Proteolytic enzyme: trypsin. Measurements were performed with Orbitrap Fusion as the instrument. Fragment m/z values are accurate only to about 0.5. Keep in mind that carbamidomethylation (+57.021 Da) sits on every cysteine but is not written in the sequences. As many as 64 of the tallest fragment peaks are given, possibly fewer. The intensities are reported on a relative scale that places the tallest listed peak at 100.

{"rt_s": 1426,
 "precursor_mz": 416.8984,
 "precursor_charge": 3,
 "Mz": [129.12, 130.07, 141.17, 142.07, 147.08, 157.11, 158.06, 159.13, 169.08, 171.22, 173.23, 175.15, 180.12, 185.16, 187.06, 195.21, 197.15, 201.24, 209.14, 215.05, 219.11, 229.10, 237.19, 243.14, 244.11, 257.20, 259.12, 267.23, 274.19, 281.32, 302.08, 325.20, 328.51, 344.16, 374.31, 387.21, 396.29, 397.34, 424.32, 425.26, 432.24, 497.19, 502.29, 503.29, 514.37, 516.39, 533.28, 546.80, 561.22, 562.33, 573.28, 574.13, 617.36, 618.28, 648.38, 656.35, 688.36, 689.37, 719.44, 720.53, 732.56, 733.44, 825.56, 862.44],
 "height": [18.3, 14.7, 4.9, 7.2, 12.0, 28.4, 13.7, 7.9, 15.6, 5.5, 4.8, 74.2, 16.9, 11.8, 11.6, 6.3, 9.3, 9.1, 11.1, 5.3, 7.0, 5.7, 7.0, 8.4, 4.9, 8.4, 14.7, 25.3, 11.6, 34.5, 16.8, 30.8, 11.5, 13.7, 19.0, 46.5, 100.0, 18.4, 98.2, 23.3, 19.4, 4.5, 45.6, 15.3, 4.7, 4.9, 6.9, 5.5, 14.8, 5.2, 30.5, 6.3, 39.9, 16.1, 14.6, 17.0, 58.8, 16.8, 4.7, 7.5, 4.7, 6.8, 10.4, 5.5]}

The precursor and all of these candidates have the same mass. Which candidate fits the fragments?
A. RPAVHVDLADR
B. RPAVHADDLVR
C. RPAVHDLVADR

B - RPAVHADDLVR. Matched fragment ions of the b and y series: 9 for A, 14 for B and 9 for C.

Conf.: very strong, 99%
Assignments:
129.12: a1
157.11: y1-H2O
175.15: y1
237.19: b2-NH3
257.20: y2-NH3
274.19: y2
281.32: b5++
325.20: b3
374.31: b7++
387.21: y3
396.29: a4
424.32: b4
425.26: b4 isotope
502.29: y4
503.29: y4 isotope
546.80: y10++
561.22: b5
562.33: b5 isotope
617.36: y5
618.28: y5 isotope
688.36: y6
689.37: y6 isotope
825.56: y7
862.44: b8